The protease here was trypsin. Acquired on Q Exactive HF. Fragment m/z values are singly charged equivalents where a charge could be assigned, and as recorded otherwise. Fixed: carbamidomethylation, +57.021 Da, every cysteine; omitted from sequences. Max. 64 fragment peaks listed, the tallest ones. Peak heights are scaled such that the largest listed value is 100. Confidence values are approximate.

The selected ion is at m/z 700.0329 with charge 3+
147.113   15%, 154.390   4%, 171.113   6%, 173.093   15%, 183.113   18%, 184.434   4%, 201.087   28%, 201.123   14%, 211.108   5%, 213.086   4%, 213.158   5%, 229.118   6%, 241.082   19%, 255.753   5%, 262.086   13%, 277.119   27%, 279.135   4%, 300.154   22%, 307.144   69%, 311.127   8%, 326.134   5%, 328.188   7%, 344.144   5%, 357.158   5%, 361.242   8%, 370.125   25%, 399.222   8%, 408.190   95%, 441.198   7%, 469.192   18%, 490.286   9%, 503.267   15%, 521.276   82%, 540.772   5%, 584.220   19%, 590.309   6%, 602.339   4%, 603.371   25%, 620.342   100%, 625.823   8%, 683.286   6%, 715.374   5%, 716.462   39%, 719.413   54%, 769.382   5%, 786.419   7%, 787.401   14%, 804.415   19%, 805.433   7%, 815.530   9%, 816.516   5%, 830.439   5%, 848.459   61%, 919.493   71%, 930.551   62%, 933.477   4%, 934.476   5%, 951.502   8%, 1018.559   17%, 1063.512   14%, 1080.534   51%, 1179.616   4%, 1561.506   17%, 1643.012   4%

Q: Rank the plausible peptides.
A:
#1 LGLSNFTAFEVAEVVLTCK [confident, 99%]

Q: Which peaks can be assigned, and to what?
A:
y1+: 147.11
b2+: 171.11
internal TA: 173.09
internal LS-H2O: 183.11
internal AE: 201.09
internal LS: 201.12
internal EV-H2O: 211.11
internal VL: 213.16
internal EV: 229.12
internal TC: 262.09
internal FE: 277.12
internal EVA: 300.15
y2+: 307.14
internal EVV: 328.19
internal VAEV: 399.22
y3+: 408.19
y4-H2O+: 503.27
y4+: 521.28
y5-H2O+: 602.34
y5+: 620.34
b7-H2O+: 715.37
y6+: 719.41
b8-H2O+: 786.42
b8-NH3+: 787.40
b8+: 804.42
y7-H2O+: 830.44
y7+: 848.46
y8+: 919.49
b9-H2O+: 933.48
b9-NH3+: 934.48
b9+: 951.50
y9+: 1018.56
b10-NH3+: 1063.51
b10+: 1080.53
b11+: 1179.62

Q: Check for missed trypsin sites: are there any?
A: There are none.

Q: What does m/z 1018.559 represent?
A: The m/z 1018.559 peak is y9+, meaning the last 9 residues (VAEVVLTCK), charge 1+.

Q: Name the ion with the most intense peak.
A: Identity of m/z 620.342: y5+ - the last 5 residues (VLTCK), charge 1+.

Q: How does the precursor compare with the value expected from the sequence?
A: Using the theoretical m/z of 700.0345, one obtains an error of -2.3 ppm.